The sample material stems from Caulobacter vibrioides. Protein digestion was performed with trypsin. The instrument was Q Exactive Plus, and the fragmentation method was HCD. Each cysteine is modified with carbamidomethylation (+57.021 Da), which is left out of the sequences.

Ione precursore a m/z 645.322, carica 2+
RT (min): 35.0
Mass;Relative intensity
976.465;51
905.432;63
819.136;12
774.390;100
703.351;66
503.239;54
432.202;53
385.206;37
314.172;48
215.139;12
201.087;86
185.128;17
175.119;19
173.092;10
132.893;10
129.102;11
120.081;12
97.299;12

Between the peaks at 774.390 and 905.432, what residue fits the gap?
The interval measures 131.042 and matches methionine (M), residue mass 131.040.

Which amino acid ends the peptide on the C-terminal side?
Arginine [R].

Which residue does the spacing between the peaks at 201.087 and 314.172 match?
A gap of 113.085 fits leucine or isoleucine (L/I), residue mass 113.084.

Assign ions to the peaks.
175.119 y1 +R, 432.202 y3 +PC, 503.239 y4 +A, 703.351 y6 +SI, 774.390 y7 +A, 905.432 y8 +M, 976.465 y9 +A, 201.087 b2 +AE, 314.172 b3 +I, 385.206 b4 +A, 173.092 a2, 185.128 internal IA

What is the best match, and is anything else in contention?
{"AEIAMASIAPCR": "99%"}

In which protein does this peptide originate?
TldD/PmbA family protein (CCNA_02915, A0A0H3CB00), residues 126 to 137.

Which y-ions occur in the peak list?
y1, y3, y4, y6, y7, y8 and y9.

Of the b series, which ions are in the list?
b2, b3 and b4.

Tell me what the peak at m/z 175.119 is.
The m/z 175.119 peak is y1, meaning the last residue (R), charge 1+.